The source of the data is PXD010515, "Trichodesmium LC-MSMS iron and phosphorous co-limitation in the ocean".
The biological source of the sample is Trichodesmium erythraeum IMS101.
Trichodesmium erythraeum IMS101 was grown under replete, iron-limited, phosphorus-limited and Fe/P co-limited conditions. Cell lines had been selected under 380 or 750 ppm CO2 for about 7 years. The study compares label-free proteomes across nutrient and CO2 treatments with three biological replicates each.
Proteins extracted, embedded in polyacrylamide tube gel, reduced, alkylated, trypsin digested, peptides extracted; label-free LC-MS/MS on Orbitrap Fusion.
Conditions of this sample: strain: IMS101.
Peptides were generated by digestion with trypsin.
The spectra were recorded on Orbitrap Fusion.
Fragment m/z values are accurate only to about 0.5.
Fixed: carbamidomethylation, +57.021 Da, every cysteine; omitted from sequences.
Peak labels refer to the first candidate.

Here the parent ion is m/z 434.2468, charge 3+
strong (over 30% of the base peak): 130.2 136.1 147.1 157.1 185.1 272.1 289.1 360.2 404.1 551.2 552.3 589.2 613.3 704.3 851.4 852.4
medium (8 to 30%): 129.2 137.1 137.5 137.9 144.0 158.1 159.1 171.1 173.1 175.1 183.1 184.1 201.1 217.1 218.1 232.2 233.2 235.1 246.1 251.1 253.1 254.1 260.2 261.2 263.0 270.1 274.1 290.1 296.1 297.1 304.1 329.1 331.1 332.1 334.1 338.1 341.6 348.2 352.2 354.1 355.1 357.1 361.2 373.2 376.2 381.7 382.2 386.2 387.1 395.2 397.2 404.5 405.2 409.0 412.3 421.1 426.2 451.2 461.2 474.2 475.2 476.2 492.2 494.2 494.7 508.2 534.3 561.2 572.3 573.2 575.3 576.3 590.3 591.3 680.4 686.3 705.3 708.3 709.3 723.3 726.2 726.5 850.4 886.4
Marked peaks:
- 147.1: y1+
- 260.2: y2+
- 331.1: y3+
- 680.4: y6+
- 397.2: y7++
- 850.4: y8+
- 451.2: b4+
- 508.2: b5+
- 708.3: b7+
- 404.1: b8++
- 494.2: y4+ or y9++
- 136.1: imm(Y)
- 709.3: b7+ 13C
Peptide: VVDHGISVYAIK
Match confidence: confident, 99%
Modified residues: none | Intensity explained: 16% | Bond coverage: 8 of 11 | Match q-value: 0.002 | Protein's organism: Trichodesmium erythraeum | Observed mass: 1299.719 Da | Termini: one end was not made by the enzyme